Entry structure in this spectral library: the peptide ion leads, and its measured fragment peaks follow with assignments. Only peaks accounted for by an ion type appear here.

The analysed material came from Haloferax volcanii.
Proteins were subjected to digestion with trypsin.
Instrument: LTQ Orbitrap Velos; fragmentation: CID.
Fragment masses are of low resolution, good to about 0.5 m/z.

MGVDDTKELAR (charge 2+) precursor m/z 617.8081
270.18  0.15 b3-H2O
359.41  0.61 y3
360.30  0.10 y3 M+1
417.09  0.31 y7^2
474.38  0.42 y8^2
488.36  0.19 y4
518.36  0.24 b5
523.91  0.43 y9^2
552.63  0.98 y10^2
717.52  0.78 y6
718.56  0.42 y6 M+1
832.46  0.83 y7
833.45  0.27 y7 M+1
947.62  1.00 y8
948.52  0.14 y8 M+1
1060.78  0.09 b10
1103.74  0.20 y10
1104.56  0.13 y10 M+1
Probability: 0.99

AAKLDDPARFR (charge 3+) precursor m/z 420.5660
322.18  0.03 y2
323.91  1.00 y5^2
373.40  0.10 y9^3
381.50  0.08 y6^2
384.53  0.02 b4
495.66  0.15 y8^2
499.51  0.02 b5
559.63  0.09 y9^2
614.43  0.17 b6
615.34  0.06 b6 M+1
Probability: 0.99

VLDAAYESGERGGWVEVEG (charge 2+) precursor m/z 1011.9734
433.31  0.32 y4
762.52  0.39 b7
849.60  0.20 b8
860.61  0.27 b16^2
910.37  0.62 b17^2
974.70  1.00 b18^2
1174.83  0.20 y11
1191.71  0.30 b11
1248.78  0.32 b12
1261.78  0.20 y12
1305.75  0.24 b13
1491.95  0.77 b14
1492.95  0.28 b14 M+1
1590.92  0.25 b15
Probability: 0.99

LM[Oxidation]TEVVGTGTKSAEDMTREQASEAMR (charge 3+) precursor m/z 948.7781
655.59  0.29 y11^2
813.32  0.13 y14^2
971.31  0.12 y17^2
999.90  0.34 y18^2
1050.31  0.12 y19^2
1078.79  1.00 y20^2
1128.23  0.81 y21^2
1161.22  0.09 b22-H2O^2
1178.01  0.24 y22^2
1178.64  0.20 y10
1179.53  0.10 y10 M+1
1242.05  0.07 y23^2
Probability: 0.99